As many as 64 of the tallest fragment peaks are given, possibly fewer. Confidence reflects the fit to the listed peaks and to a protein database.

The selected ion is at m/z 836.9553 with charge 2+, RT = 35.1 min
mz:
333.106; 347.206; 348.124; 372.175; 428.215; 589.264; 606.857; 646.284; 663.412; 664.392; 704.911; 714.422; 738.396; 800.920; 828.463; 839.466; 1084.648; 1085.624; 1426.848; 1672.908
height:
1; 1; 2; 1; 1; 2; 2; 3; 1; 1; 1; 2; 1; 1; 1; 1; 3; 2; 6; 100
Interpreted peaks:
1084.648 y10
606.857 y11++ +Q
663.412 y12++ +L
1426.848 y13 +T
348.124 b3 +MDT
589.264 b5 +LQ
646.284 b6 +G
704.911 y13-H2O++
1672.908 precursor
Candidate peptides:
* MDTLQGLKENVIVGR [90%]
Modifications: none | Formula: C71H125N21O23S | Matched intensity: 90% | Measured neutral mass: 1671.896 Da

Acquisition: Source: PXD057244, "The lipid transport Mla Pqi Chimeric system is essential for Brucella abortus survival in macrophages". The sample is from Brucella abortus. The study characterises Mpc, a lipid transport complex with homology to the Mla and Pqi systems, in Brucella abortus, looking at its roles in envelope stress tolerance, macrophage survival and outer membrane vesicle lipid composition. This proteomics dataset is a Strep-tag pull-down of MpcA from a strain carrying chromosomal MpcA-StrepTag, used to identify its interaction partners. Experimental condition: material: cell lysate; extract: Strep-tag affinity pull-down of MpcA (MagStrep XT beads). The digesting enzyme was trypsin. The instrument used was timsTOF Pro.